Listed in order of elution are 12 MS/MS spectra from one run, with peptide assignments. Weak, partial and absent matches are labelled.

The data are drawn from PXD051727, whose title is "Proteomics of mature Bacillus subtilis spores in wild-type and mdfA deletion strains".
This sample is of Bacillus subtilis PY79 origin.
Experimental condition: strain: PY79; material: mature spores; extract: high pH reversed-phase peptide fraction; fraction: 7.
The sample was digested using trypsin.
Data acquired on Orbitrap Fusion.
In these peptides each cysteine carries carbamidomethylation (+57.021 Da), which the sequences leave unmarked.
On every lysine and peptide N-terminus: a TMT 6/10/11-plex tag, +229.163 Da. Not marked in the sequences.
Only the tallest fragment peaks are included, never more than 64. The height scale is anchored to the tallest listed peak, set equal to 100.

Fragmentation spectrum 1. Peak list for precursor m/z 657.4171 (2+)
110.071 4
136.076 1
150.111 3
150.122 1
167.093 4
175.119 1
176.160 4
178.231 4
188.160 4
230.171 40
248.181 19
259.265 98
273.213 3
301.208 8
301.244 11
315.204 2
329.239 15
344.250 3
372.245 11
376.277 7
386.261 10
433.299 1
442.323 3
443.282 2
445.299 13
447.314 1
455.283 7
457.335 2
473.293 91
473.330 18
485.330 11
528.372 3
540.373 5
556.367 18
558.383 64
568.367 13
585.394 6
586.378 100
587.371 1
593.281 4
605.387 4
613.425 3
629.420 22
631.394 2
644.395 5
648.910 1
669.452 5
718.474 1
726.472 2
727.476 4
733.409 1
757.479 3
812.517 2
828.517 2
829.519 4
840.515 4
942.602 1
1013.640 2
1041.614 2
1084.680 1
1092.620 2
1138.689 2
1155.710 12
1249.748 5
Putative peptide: AALAIGNPK via the M+1 peak
Est. probability: 90%
Also possible: nothing close
Chemical formula: C54[13C]8H107N13[15N]2O15 | Bonds covered: 8 of 8 | Protein's organism: Bacillus subtilis | Stretches of unproven order: none
Peak assignments:
230.17: cleaved tag
273.21: a1
301.21: b1
344.25: a2
372.25: b2
376.28: y1
457.34: a3
473.33: y2
485.33: b3
528.37: a4
556.37: b4
587.37: y3
644.40: y4
669.45: b5
726.47: b6
727.48: b6 M+1
757.48: y5
812.52: a7
828.52: y6
829.52: y6 M+1
840.52: b7

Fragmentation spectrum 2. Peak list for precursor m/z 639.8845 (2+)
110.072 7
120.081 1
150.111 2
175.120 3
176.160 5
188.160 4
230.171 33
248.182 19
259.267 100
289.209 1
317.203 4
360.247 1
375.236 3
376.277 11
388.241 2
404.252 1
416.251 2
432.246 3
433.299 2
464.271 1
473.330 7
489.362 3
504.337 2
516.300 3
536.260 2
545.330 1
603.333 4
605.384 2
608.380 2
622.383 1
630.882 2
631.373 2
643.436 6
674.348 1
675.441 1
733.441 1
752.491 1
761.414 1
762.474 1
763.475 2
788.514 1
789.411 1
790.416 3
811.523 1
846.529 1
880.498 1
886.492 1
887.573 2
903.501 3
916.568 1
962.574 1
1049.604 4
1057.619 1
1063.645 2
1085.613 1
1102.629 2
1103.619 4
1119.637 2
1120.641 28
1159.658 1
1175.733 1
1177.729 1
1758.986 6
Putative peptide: SAQSWLK via the M+1 peak
Est. probability: 85%
Also possible: nothing close
Chemical formula: C53[13C]8H98N12[15N]2O15 | Bonds covered: 6 of 6 | Protein's organism: Bacillus subtilis | Stretches of unproven order: none
Peak assignments:
230.17: cleaved tag
289.21: a1
317.20: b1
360.25: a2
376.28: y1
388.24: b2
489.36: y2
516.30: b3
603.33: b4
675.44: y3
761.41: a5
762.47: y4
763.48: y4 M+1
789.41: b5
790.42: b5 M+1

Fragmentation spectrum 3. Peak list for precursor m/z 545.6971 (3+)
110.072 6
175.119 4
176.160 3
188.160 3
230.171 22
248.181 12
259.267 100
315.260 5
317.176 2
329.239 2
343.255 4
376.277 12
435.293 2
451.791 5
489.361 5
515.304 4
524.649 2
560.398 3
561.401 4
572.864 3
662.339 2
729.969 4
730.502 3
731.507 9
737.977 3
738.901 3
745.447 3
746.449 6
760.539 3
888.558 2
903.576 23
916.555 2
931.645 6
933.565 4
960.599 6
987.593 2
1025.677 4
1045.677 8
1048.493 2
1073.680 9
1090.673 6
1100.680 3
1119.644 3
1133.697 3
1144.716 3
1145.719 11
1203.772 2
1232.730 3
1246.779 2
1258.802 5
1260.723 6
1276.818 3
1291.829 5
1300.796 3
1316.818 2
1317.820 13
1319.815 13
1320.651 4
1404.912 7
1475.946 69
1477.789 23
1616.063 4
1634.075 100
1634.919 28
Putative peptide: LKSDGLALK via the M+3 peak
Est. probability: 80%
Also possible: nothing close
Peak assignments:
230.17: cleaved tag
315.26: a1
343.26: b1
376.28: y1
451.79: b4^2+
489.36: y2
560.40: y3
561.40: y3 M+1
730.50: y5
731.51: y5 M+1

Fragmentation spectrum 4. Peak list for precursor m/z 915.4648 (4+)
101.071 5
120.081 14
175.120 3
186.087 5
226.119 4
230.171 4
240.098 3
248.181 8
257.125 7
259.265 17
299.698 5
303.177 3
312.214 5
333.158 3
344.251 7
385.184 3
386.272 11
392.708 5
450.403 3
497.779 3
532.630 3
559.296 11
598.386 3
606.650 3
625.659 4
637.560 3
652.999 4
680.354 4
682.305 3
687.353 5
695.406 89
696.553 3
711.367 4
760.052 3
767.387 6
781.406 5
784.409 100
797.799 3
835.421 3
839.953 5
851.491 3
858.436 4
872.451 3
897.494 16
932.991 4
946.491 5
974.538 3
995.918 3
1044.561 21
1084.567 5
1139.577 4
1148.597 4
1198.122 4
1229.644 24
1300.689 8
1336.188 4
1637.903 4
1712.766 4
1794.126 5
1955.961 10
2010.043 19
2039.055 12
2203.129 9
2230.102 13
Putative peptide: RPPN[Deamidated]M[Oxidation]RGPSFGAQQQGFQQAGQFLPQANAGAR
Est. probability: 60%
Also possible: RPPNM[Oxidation]RGPSFGAQQQGFQQAGQFLPQANAGAR via the M+1 peak - 20%
The extra dalton could be deamidation or an isotope peak.
Protein's organism: Bacillus subtilis
Peak assignments (best match):
101.07: imm Q
120.08: imm F
175.12: y1
186.09: internal QG
226.12: internal PQ
230.17: cleaved tag
257.13: internal QQ
303.18: y3
333.16: internal QGF
385.18: internal QQQ
386.27: b1
392.71: y8^2+
559.30: y6
687.35: y7
695.41: b4
767.39: y8-17
784.41: y8
897.49: y9
1044.56: y10
1229.64: y12
1300.69: y13
1955.96: b16
2039.06: b17-64

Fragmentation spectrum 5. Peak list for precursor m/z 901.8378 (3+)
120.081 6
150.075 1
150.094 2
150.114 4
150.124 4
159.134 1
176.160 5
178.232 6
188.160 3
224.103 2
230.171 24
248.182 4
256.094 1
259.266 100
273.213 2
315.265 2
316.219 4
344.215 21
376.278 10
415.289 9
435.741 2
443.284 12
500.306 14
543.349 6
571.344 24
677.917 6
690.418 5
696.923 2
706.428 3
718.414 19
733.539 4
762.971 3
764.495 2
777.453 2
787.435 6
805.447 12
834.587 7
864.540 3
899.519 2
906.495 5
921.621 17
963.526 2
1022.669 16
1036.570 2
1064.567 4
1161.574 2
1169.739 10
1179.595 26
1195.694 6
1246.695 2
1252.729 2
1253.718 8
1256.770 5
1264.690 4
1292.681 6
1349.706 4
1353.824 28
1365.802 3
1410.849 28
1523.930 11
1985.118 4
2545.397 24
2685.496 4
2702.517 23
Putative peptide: NVGAFSTGTDLGPSFTSTKK via the M+1 peak
Est. probability: 99%
Also possible: nothing close
Chemical formula: C112[13C]12H199N26[15N]3O37 | Bonds covered: 18 of 19 | Protein's organism: Bacillus subtilis | Stretches of unproven order: G8-T9
Peak assignments:
120.08: imm F
230.17: cleaved tag
316.22: a1
344.22: b1
376.28: y1
415.29: a2
443.28: b2
500.31: b3
543.35: a4
571.34: b4
690.42: a5
696.92: y9-18^2+
718.41: b5
733.54: y2
777.45: a6
787.44: b6-18
805.45: b6
834.59: y3
906.50: b7
921.62: y4
1022.67: y5
1036.57: a9
1064.57: b9
1161.57: b10-18
1169.74: y6
1179.60: b10
1256.77: y7
1264.69: a11
1292.68: b11
1349.71: b12
1353.82: y8
1410.85: y9
1523.93: y10
1985.12: y15
2702.52: p

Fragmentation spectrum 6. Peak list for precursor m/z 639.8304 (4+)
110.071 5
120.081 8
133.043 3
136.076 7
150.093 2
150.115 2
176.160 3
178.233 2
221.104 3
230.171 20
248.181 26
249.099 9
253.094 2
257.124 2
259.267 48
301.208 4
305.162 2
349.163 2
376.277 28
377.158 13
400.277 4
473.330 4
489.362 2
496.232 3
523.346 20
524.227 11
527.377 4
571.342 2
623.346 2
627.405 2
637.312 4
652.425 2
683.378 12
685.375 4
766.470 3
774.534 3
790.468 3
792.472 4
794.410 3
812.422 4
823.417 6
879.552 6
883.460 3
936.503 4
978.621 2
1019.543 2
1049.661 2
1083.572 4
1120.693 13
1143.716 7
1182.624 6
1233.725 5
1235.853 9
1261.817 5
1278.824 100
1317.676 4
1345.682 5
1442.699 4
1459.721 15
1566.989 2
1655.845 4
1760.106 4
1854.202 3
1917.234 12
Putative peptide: QHQFITSQ[Ammonia-loss]YNITAECFK
Est. probability: 50%
Also possible: QHQFITSQYN[Ammonia-loss]ITAECFK - 10%
Too few site-determining ions to place the modification firmly.
Peak assignments (best match):
110.07: imm H
120.08: imm F
133.04: imm C(cam)
136.08: imm Y
230.17: cleaved tag
376.28: y1
523.35: y2
623.35: b3
683.38: y3
794.41: y4-18
812.42: y4
883.46: y5
1182.62: b8
1345.68: b9
1442.70: b10-17
1459.72: b10
1655.85: b12-18

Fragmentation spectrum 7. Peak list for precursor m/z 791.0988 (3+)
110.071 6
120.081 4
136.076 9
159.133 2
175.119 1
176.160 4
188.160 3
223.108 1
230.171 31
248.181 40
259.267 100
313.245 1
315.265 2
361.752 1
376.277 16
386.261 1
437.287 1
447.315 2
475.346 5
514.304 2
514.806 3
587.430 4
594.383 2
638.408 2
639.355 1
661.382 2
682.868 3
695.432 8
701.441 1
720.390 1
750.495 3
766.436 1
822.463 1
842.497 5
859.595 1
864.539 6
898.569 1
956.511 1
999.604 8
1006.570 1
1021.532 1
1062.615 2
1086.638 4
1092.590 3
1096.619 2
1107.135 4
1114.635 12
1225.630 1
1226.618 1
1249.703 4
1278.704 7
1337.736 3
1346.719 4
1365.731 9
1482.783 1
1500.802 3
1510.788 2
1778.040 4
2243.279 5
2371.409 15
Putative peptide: KYNYSYSYFGYVK via the M+2 peak
Est. probability: 99%
Also possible: nothing close
Chemical formula: C107[13C]12H168N19[15N]3O28 | Bonds covered: 12 of 12 | Protein's organism: Bacillus subtilis | Stretches of unproven order: none
Peak assignments:
120.08: imm F
136.08: imm Y
230.17: cleaved tag
376.28: y1
475.35: y2
514.30: b4^2+
514.81: b4^2+ M+1
587.43: b1
638.41: y3
639.36: b6^2+
682.87: b7^2+
695.43: y4
750.50: b2
842.50: y5
864.54: b3
1086.64: a5
1092.59: y7
1096.62: b5-18
1114.64: b5
1346.72: b7-18

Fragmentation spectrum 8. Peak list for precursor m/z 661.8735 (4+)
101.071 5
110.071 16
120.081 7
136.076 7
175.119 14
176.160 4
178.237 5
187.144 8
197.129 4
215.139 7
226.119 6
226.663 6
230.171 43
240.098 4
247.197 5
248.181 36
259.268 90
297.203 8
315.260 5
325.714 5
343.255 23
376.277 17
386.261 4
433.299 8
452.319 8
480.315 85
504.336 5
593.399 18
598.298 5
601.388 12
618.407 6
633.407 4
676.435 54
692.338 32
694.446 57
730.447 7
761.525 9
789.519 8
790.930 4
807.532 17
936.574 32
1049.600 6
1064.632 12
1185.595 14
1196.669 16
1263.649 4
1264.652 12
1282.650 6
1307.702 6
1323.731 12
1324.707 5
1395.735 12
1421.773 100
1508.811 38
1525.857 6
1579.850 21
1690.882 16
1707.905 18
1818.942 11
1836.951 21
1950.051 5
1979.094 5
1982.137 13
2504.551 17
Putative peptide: IHITLEQASPQFKPFTGDR via the M+1 peak
Est. probability: 99%
Also possible: nothing close
Chemical formula: C115[13C]8H193N29[15N]2O33 | Bonds covered: 13 of 18 | Protein's organism: Bacillus subtilis | Stretches of unproven order: P10-Q11, P14-D18
Peak assignments:
101.07: imm Q
110.07: imm H
120.08: imm F
175.12: y1
187.14: internal IT-28
197.13: internal IT-18
215.14: internal IT
226.12: internal PQ
230.17: cleaved tag
297.20: b3^2+
315.26: a1
343.26: b1
452.32: a2
480.32: b2
593.40: b3
676.44: b4-18
692.34: y6
694.45: b4
730.45: internal PQFK
789.52: b5-18
807.53: b5
936.57: b6
1049.60: y7
1064.63: b7
1196.67: y8
1307.70: y9-17
1421.77: y10
1508.81: y11
1579.85: y12
1690.88: y13-17
1707.91: y13
1818.94: y14-18
1836.95: y14
1950.05: y15

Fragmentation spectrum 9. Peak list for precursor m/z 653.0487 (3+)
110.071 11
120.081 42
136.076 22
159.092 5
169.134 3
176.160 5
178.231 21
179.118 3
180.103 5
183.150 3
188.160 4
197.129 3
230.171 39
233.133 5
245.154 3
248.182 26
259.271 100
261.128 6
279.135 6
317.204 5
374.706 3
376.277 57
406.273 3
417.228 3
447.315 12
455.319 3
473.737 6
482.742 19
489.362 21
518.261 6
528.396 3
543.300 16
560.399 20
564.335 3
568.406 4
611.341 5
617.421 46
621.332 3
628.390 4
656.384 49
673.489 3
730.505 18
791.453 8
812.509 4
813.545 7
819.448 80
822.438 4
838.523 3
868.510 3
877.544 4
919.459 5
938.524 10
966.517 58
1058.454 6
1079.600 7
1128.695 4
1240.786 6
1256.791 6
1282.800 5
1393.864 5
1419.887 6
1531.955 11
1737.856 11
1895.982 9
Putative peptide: SPELYFIM[Oxidation]LGAIK via the M+1 peak
Est. probability: 99%
Also possible: nothing close
Chemical formula: C87[13C]8H152N16[15N]2O23S | Bonds covered: 11 of 12 | Protein's organism: Bacillus subtilis | Stretches of unproven order: P2-E3
Peak assignments:
120.08: imm F
136.08: imm Y
230.17: cleaved tag
233.13: internal IM[Oxidation]-28
261.13: internal IM[Oxidation]
317.20: b1
376.28: y1
489.36: y2
543.30: b3
560.40: y3
617.42: y4
628.39: a4
656.38: b4
730.51: y5
791.45: a5
813.55: y6-64
819.45: b5
877.54: y6
938.52: a6
966.52: b6
1079.60: b7

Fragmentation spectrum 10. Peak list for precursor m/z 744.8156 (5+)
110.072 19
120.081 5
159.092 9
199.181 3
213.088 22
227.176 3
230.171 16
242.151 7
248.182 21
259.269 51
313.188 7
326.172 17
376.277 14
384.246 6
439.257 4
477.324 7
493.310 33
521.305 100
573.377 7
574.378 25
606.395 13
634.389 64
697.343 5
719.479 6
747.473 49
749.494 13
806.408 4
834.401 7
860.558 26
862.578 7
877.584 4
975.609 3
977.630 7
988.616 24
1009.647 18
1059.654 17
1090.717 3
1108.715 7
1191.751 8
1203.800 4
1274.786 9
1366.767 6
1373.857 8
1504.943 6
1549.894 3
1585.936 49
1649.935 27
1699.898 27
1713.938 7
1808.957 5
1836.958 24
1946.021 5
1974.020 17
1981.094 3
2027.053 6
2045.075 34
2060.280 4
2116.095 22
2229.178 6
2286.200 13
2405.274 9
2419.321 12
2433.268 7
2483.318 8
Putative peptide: LATYTKDDAFDHHAAIGFIELWGLPTK via the M+2 peak
Est. probability: 90%
Also possible: nothing close
Chemical formula: C166[13C]12H268N37[15N]3O46 | Bonds covered: 11 of 26 | Protein's organism: Bacillus subtilis | Stretches of unproven order: L1-D8, A9-D11, I19-L24
Peak assignments:
110.07: imm H
120.08: imm F
159.09: imm W
230.17: cleaved tag
242.15: internal AIG
313.19: internal AAIG
376.28: y1
477.32: y2
574.38: y3
634.39: y9-18^2+
1366.77: b8
1585.94: y12-17
1699.90: b11
1808.96: a12
1836.96: b12
1946.02: a13
1974.02: b13
2027.05: b14-18
2116.10: b15
2229.18: b16
2286.20: b17
2405.27: a18
2433.27: b18

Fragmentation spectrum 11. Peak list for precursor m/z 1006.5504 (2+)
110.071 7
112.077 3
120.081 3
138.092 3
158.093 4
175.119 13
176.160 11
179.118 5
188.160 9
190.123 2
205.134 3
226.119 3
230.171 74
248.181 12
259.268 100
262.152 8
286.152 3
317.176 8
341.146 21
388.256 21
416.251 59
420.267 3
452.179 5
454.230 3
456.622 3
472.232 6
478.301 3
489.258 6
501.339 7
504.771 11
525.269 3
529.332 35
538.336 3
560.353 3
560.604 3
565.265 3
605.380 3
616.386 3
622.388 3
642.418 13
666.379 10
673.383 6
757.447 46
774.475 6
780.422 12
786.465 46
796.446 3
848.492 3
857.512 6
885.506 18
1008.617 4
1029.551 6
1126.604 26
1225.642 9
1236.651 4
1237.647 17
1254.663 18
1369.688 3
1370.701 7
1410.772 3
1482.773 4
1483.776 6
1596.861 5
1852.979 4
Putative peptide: WILDQPGADIALWGAR via the M+1 peak
Est. probability: 99%
Also possible: nothing close
Chemical formula: C91[13C]4H144N23[15N]O24 | Bonds covered: 10 of 15 | Protein's organism: Bacillus subtilis | Stretches of unproven order: G7-D9, A11-L12, W13-A15
Peak assignments:
158.09: y1-17
175.12: y1
226.12: internal QP
230.17: cleaved tag
286.15: y3-17
341.15: internal DQP
388.26: a1
416.25: b1
454.23: internal LDQP
472.23: y4-17
489.26: y4
501.34: a2
525.27: internal PGADIA
529.33: b2
642.42: b3
673.38: y6
757.45: b4
786.47: y7
857.51: a5
885.51: b5
1029.55: y10
1126.60: y11
1225.64: b9
1236.65: y12-18
1237.65: y12-17
1254.66: y12
1369.69: y13
1370.70: y13 M+1
1482.77: y14
1483.78: y14 M+1

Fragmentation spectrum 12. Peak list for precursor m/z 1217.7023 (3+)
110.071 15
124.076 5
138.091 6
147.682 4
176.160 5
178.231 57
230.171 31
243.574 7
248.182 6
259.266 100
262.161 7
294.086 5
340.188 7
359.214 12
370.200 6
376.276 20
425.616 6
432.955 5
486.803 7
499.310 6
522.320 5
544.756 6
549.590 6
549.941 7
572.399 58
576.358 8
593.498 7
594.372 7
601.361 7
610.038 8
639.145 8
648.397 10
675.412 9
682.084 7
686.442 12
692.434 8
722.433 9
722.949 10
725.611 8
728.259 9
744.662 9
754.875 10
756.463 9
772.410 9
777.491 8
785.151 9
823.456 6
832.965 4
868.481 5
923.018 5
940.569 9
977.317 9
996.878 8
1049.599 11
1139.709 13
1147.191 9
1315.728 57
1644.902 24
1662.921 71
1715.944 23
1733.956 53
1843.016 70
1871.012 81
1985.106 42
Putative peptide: ELGQDKADIFSAHLLVLSDPELLNPVK via the M+2 peak
Est. probability: 85%
Also possible: nothing close
Chemical formula: C158[13C]12H277N36[15N]3O48 | Bonds covered: 9 of 26 | Protein's organism: Bacillus subtilis | Stretches of unproven order: L2-D5, K6-D8, I9-S11, L14-L23, P25-V26
Peak assignments:
110.07: imm H
230.17: cleaved tag
340.19: internal PEL
359.21: b1
376.28: y1
572.40: y3
686.44: y4
772.41: b5
823.46: b11-17^2+
1315.73: b8
1644.90: b11-18
1662.92: b11
1715.94: b12-18
1733.96: b12
1843.02: a13
1871.01: b13